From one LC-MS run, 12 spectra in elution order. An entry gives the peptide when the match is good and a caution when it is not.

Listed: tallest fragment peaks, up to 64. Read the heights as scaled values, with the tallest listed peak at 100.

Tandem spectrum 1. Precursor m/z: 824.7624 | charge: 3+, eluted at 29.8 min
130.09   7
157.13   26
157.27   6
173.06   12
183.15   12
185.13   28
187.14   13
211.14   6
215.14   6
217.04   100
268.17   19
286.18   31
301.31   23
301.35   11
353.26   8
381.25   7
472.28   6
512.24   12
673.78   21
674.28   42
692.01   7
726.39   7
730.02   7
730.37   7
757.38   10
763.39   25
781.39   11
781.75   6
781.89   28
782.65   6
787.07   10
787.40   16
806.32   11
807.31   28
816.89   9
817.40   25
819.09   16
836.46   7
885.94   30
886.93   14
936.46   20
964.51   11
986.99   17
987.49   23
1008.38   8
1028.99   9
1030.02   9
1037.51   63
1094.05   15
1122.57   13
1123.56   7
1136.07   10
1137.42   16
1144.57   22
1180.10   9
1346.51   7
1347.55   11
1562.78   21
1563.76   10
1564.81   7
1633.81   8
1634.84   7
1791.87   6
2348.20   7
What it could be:
#1 IATITTTHAPSQQGTQETRTTTK	0.99
Mass error: +1.5 ppm; Cleavages seen: 12 of 22; From protein: Membrane-associated guanylate kinase, WW and PDZ domain-containing protein 1 (Magi1, Q6RHR9); Position in protein: 1088-1110; Observed mass: 2471.265 Da; Order not fixed by the main ion series: P10-Q13, G14-T15, E17-K23
Matched peaks:
y1-NH3	130.09
a2	157.13
b2	185.13
internal TI-CO	187.14
internal TI	215.14
b3-H2O	268.17
b3	286.18
b4-H2O	381.25
y21+++	763.39
y14++	781.89
y22+++	787.07
y22+++ isotope	787.40
y15++	817.40
parent-NH3+++	819.09
y7	836.46
y16++	885.94
y17++	936.46
y8	964.51
y18++	986.99
y18++ isotope	987.49
y19-NH3++	1028.99
y19++	1037.51
y20++	1094.05
y10	1122.57
y21-NH3++	1136.07
y21++	1144.57
y22++	1180.10
y14	1562.78
y15	1633.81

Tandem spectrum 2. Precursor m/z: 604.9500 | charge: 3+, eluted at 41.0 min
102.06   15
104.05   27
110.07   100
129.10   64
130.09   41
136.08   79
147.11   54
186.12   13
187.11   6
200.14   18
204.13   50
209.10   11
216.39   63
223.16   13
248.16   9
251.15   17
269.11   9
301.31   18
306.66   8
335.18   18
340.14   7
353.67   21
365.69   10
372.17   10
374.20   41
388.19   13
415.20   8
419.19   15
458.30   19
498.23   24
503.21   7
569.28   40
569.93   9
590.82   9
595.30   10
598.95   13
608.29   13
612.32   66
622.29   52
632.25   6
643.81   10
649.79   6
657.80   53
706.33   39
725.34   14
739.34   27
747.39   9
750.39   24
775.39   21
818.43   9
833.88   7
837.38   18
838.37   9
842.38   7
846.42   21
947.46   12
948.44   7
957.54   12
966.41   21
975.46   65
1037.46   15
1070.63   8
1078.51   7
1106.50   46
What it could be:
#1 NIRNNYAEMHAYMGK as its M+1 isotope	0.99
Cleavages seen: 10 of 14; From protein: Glutamate receptor ionotropic, NMDA 2B (Grin2b, Q01097); Position in protein: 694-708; Observed mass: 1811.828 Da (M+1 peak); Order not fixed by the main ion series: N1-N5
Matched peaks:
immonium E	102.06
immonium M	104.05
immonium H	110.07
y1-H2O	129.10
y1-NH3	130.09
immonium Y	136.08
y1	147.11
y2-H2O	186.12
y2-NH3	187.11
a2	200.14
y2	204.13
internal HA	209.10
internal MH	269.11
b5++	306.66
y3	335.18
internal MHA	340.14
y6++	353.67
internal HAY	372.17
b6++	388.19
b7-NH3++	415.20
y7++	419.19
y4	498.23
internal MHAY	503.21
y5	569.28
b5-NH3	595.30
b5	612.32
b10++	622.29
b11++	657.80
y6	706.33
b12++	739.34
a6	747.39
b6	775.39
a7	818.43
y7	837.38
b7	846.42
y8	966.41
b8	975.46
y9	1037.46
a9	1078.51
b9	1106.50

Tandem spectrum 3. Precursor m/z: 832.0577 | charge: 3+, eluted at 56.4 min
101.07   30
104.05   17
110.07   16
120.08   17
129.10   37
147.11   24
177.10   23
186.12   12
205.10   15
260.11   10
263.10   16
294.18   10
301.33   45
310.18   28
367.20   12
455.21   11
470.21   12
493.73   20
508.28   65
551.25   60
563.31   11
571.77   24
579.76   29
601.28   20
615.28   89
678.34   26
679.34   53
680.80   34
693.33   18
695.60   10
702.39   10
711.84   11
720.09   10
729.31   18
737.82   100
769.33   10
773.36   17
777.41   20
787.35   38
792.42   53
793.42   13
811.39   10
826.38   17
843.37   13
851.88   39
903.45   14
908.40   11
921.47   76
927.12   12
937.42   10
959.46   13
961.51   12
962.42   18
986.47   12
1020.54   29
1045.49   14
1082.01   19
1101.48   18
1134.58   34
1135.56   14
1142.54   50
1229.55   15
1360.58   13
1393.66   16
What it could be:
#1 GFQHQRMTN[Deamidated]GAMNVEIGNPTYK	0.99
Mass error: -0.7 ppm; Cleavages seen: 14 of 21; From protein: Prolow-density lipoprotein receptor-related protein 1 (Lrp1, Q91ZX7); Position in protein: 4454-4475; Observed mass: 2493.151 Da; Order not fixed by the main ion series: G1-F2, Q3-H4, Q5-T8, G17-N18, P19-T20
Matched peaks:
immonium Q	101.07
immonium M	104.05
immonium H	110.07
immonium F	120.08
y1-H2O	129.10
y1	147.11
a2	177.10
b2	205.10
internal GAM	260.11
y2	310.18
b4	470.21
b8++	493.73
y4	508.28
b9++	551.25
b10++	579.76
b11++	615.28
y6	679.34
b12++	680.80
b13-NH3++	729.31
b13++	737.82
b14++	787.35
y7	792.42
parent-NH3+++	826.38
b15-NH3++	843.37
b15++	851.88
y8-H2O	903.45
y8	921.47
b8	986.47
y9	1020.54
b9	1101.48
y10	1134.58
b11	1229.55
b12	1360.58

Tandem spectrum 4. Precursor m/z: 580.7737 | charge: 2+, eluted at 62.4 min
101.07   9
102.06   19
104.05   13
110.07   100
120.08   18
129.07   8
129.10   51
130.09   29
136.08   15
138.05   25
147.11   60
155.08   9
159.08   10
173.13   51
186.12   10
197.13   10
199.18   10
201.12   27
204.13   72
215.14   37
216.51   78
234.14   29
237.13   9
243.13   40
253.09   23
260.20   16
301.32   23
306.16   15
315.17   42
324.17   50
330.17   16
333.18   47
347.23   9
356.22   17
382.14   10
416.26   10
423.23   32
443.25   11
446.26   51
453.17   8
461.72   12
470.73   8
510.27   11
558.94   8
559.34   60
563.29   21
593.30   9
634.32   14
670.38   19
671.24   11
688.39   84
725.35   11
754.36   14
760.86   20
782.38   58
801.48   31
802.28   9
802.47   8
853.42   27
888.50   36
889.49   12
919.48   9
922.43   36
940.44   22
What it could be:
#1 HDEAW[Dioxidation]MVLK	0.70
#2 HDEAWM[Dioxidation]VLK	0.05
#3 something unlisted	0.25
The fragments leave the site open.
Observed mass: 1159.533 Da
Matched peaks under the best match:
immonium E	102.06
immonium M	104.05
immonium H	110.07
y1-H2O	129.10
y1-NH3	130.09
y1	147.11
b2	253.09
y2	260.20
b3	382.14
b4	453.17
b5	671.24
b6	802.28

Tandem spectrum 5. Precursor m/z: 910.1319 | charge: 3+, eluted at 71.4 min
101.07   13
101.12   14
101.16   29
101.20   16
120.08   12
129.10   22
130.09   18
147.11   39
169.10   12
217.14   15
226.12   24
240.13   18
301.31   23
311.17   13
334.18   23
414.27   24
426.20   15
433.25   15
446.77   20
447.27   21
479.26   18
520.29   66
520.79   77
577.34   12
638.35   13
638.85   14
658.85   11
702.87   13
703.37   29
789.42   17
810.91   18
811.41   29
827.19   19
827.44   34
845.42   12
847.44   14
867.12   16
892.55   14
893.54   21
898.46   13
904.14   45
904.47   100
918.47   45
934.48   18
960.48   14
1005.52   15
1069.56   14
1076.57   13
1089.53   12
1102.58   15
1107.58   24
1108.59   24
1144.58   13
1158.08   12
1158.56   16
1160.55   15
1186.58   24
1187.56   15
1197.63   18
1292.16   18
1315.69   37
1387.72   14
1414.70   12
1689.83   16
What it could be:
#1 EGRIRGAALDVHESEPFSFSQ[Deamidated]GPLK	0.15
#2 EGRIRGAALDVHESEPFSFSQGPLK as its M+1 isotope	0.15
#3 something unlisted	0.70
Observed mass: 2727.374 Da
Matched peaks under the best match:
immonium F	120.08
y1-H2O	129.10
y1-NH3	130.09
y1	147.11
y4	414.27
b10++	520.29
b10++ isotope	520.79
b12++	638.35
b12++ isotope	638.85
b13++	702.87
b15++	810.91
b15++ isotope	811.41
y15++	845.42
y24+++	867.12
parent-H2O+++	904.14
parent-NH3+++	904.47
b22++	1186.58
b13-NH3	1387.72
y15	1689.83

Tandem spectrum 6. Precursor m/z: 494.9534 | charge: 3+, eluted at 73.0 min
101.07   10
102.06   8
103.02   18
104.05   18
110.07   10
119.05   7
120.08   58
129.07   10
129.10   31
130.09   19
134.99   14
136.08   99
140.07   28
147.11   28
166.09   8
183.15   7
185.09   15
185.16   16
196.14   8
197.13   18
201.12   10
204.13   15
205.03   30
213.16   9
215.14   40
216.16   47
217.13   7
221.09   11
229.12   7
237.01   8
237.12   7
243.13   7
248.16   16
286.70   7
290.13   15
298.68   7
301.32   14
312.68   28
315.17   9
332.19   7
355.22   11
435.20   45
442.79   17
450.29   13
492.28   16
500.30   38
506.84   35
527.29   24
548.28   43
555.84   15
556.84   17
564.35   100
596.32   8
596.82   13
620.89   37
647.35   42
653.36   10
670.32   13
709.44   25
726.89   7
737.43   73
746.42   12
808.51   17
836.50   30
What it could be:
#1 ELRGAPLVVICQGK	0.99
Mass error: -0.3 ppm; Cleavages seen: 10 of 13; From protein: Dihydropyrimidinase-related protein 3 (Dpysl3, Q62188); Position in protein: 438-451; Observed mass: 1481.838 Da; Cleavage: one end was not made by the enzyme; Order not fixed by the main ion series: E1-L2, R3-A5
Matched peaks:
immonium Q	101.07
a1	102.06
y1-H2O	129.10
y1-NH3	130.09
y1	147.11
y2	204.13
a2	215.14
b2	243.13
b6++	312.68
y3-NH3	315.17
y3	332.19
y4	435.20
b5	527.29
y5	548.28
y6	647.35
a7	709.44
b7	737.43
y7	746.42
a8	808.51
b8	836.50

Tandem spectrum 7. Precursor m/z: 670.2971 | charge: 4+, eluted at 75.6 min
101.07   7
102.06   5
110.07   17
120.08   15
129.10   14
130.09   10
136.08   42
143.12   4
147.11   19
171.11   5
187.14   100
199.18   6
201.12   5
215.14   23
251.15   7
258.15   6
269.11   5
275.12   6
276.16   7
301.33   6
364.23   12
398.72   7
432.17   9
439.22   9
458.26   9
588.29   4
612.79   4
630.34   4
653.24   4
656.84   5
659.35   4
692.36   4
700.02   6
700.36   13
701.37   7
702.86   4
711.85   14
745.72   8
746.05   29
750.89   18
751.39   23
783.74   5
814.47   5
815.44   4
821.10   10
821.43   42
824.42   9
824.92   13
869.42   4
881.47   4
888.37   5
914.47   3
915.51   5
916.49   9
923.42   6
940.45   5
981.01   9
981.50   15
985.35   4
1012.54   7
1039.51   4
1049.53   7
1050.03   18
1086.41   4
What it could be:
#1 MHYPMVEYCTPTTSGEDVRDFAK as its M+1 isotope	0.80
#2 something unlisted	0.20
Observed mass: 2677.159 Da (M+1 peak)
Matched peaks:
immonium E	102.06
immonium H	110.07
immonium F	120.08
y1-H2O	129.10
y1-NH3	130.09
immonium Y	136.08
y1	147.11
y2-NH3	201.12
b2	269.11
b3	432.17
y11++	612.79
y13++	711.85
b7	888.37

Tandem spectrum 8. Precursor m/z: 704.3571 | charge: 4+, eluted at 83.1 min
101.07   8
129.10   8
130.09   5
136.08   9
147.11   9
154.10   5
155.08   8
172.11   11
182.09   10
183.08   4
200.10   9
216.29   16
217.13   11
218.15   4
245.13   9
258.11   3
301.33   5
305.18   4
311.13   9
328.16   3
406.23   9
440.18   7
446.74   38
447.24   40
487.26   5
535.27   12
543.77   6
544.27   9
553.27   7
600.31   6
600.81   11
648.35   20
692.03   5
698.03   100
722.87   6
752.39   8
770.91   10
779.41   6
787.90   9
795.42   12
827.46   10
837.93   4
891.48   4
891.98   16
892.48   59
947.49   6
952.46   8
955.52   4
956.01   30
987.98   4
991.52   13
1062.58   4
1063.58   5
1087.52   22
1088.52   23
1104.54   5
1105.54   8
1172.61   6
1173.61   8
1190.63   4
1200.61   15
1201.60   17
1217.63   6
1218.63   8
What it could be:
#1 ALINADELAN[Deamidated]DVAGAEALLDRHQEHK	0.50
#2 something unlisted	0.50
Observed mass: 2813.399 Da
Matched peaks:
immonium Q	101.07
y1-H2O	129.10
y1-NH3	130.09
y1	147.11
y13++	752.39
y14++	787.90
y17++	952.46
y18++	987.98
b23++	1201.60

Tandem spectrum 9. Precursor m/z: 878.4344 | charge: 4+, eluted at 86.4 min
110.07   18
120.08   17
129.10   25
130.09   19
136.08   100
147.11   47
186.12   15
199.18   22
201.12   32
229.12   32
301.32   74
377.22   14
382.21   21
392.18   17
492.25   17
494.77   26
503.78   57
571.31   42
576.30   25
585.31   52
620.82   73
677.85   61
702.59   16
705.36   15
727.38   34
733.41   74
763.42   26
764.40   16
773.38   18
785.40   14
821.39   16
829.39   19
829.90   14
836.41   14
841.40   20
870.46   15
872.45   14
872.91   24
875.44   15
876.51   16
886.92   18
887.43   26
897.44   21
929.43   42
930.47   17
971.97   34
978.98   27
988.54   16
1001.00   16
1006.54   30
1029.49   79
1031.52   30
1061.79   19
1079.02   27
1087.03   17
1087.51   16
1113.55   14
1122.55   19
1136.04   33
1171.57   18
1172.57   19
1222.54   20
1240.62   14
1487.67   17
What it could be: not identified
Observed mass: 3509.708 Da

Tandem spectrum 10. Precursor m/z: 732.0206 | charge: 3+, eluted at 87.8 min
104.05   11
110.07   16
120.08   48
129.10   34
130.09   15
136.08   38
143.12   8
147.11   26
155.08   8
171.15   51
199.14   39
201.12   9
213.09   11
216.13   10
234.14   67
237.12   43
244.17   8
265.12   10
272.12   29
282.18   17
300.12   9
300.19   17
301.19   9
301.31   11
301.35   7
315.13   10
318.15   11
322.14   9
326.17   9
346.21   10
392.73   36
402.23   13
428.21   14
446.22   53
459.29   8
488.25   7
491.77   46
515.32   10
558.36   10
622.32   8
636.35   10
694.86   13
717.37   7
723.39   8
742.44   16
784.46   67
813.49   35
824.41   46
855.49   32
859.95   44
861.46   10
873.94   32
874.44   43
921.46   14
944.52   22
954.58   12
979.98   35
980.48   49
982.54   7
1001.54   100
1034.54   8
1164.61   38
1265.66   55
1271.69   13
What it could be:
#1 GDVMSTACGTPGYVAPEVLAQK	0.90
Mass error: -2.1 ppm; Cleavages seen: 8 of 21; From protein: Calcium/calmodulin-dependent protein kinase type 1D (Camk1d, Q8BW96); Position in protein: 175-196; Observed mass: 2193.040 Da; Order not fixed by the main ion series: G1-V3, M4-T10, P11-V14, P16-E17, A20-Q21
Matched peaks:
immonium M	104.05
y1-H2O	129.10
y1-NH3	130.09
immonium Y	136.08
y1	147.11
b3	272.12
internal VMS	318.15
internal PEV	326.17
y3	346.21
y7++	392.73
y4	459.29
internal PGYVA	488.25
y5	558.36
y12++	636.35
y7	784.46
y8	855.49
y12	1271.69

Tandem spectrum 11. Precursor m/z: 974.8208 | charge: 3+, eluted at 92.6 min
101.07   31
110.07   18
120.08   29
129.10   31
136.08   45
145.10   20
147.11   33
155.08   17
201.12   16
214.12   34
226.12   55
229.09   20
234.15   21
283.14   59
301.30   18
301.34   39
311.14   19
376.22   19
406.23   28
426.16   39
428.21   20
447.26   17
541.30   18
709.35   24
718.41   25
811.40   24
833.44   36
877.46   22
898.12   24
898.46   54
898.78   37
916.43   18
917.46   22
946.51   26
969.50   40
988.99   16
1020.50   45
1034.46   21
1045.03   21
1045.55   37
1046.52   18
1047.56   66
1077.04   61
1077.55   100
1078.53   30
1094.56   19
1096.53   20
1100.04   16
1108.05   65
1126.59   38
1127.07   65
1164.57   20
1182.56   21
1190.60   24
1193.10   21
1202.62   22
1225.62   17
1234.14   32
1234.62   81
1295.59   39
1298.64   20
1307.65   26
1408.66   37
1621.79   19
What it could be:
#1 TAGPQSQVLCGVM[Oxidation]MDRSLVQGELVTASK as its M+1 isotope	0.55
#2 TAGPQ[Deamidated]SQVLCGVM[Oxidation]MDRSLVQGELVTASK	0.15
#3 TAGPQSQ[Deamidated]VLCGVM[Oxidation]MDRSLVQGELVTASK	0.10
#4 TAGPQSQ[Deamidated]VLCGVMM[Oxidation]DRSLVQGELVTASK	0.05
From protein: Alpha-adducin (Add1, Q9QYC0); Position in protein: 516-543; Observed mass: 2921.441 Da (M+1 peak)
Matched peaks under the best match:
immonium Q	101.07
y1-H2O	129.10
a2	145.10
y1	147.11
b2-H2O	155.08
y2	234.15
y4	406.23
y25+++	898.12
y25+++ isotope	898.46
y19++	1020.50
y20++	1077.04
y20++ isotope	1077.55
y21++	1126.59
y22++	1190.60
y23-NH3++	1225.62
y23++	1234.14

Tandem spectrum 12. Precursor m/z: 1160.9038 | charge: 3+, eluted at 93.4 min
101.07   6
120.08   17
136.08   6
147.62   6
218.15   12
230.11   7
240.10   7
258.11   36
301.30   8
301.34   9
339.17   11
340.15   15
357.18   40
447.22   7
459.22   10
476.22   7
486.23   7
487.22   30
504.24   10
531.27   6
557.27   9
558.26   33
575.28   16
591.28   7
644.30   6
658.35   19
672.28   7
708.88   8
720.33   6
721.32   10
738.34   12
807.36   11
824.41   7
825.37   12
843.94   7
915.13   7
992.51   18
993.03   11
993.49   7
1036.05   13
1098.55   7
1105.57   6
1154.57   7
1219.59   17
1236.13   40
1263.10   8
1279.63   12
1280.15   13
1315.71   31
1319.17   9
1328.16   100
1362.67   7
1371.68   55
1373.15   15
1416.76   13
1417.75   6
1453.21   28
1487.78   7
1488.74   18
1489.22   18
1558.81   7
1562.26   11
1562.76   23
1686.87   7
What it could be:
#1 QEVFAYSPSPSSESPSLGAAATPIIMSRSPTDAK as its M+1 isotope	0.99
Cleavages seen: 18 of 33; From protein: Rap1 GTPase-activating protein 2 (Rap1gap2, Q5SVL6); Position in protein: 654-687; Observed mass: 3479.690 Da (M+1 peak); Order not fixed by the main ion series: Q1-E2, P10-E13, P15-L17, G18-A19, P23-I24, I25-S29, P30-D32, A33-K34
Matched peaks:
a1	101.07
immonium F	120.08
immonium Y	136.08
y2	218.15
a2	230.11
b2-H2O	240.10
b2	258.11
b3-H2O	339.17
b3-NH3	340.15
b3	357.18
internal EVFA	447.22
b4-H2O	486.23
b4-NH3	487.22
b4	504.24
y5	531.27
b5-H2O	557.27
b5-NH3	558.26
b5	575.28
y12++	658.35
y13++	708.88
b6-H2O	720.33
b6-NH3	721.32
b6	738.34
b7-H2O	807.36
b7	825.37
y17++	843.94
y20++	992.51
y21++	1036.05
y10	1105.57
parent-H2O+++	1154.57
y25++	1236.13
y26++	1279.63
y12	1315.71
y27-H2O++	1319.17
y27++	1328.16
y28-H2O++	1362.67
y28++	1371.68
y13	1416.76
y29++	1453.21
y14	1487.78
y30++	1488.74
y15	1558.81
y31++	1562.26
y31++ isotope	1562.76
y17	1686.87

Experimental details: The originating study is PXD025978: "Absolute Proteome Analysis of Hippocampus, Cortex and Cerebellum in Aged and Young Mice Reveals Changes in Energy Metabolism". The origin of the sample is Mus musculus. The proteins were cleaved with trypsin. Instrument: Q Exactive HF (fragmentation by HCD).